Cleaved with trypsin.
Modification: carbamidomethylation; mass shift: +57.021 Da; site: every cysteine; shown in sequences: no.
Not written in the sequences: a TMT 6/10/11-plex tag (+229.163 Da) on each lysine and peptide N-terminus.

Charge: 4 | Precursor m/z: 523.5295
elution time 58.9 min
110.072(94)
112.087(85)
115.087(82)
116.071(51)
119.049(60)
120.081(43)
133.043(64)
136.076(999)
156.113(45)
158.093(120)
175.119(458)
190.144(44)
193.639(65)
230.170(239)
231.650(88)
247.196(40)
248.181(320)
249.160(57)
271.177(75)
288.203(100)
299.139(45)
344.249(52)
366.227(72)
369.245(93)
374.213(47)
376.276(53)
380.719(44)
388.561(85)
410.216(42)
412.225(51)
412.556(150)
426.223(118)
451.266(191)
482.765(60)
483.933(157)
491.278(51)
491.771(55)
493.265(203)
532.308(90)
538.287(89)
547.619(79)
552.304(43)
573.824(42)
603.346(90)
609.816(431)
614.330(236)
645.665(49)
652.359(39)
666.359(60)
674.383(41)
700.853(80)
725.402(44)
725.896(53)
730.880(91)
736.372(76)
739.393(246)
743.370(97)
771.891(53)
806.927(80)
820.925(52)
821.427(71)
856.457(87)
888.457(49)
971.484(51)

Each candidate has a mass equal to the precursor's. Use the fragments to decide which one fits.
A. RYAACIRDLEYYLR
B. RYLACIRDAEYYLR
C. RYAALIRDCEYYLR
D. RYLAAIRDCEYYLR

It's A: RYAACIRDLEYYLR.

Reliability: 99%
Assigned peaks:
imm. R-NH3: 112.087
imm. C(cam): 133.043
imm. Y: 136.076
y1-NH3: 158.093
y1: 175.119
b1++: 193.639
intact tag: 230.170
y2-NH3: 271.177
y2: 288.203
b7+++: 374.213
b8+++: 412.556
b5++: 426.223
y3: 451.266
b6++: 482.765
b10+++: 493.265
b2-NH3: 532.308
b11+++: 547.619
b7-NH3++: 552.304
b3-NH3: 603.346
b8-NH3++: 609.816
y4: 614.330
b9-NH3++: 666.359
b4-NH3: 674.383
y10++: 700.853
b10-NH3++: 730.880
y11++: 736.372
b10++: 739.393
y5: 743.370
y12++: 771.891
b11++: 820.925
b11++ isotope: 821.427
y6: 856.457
y7: 971.484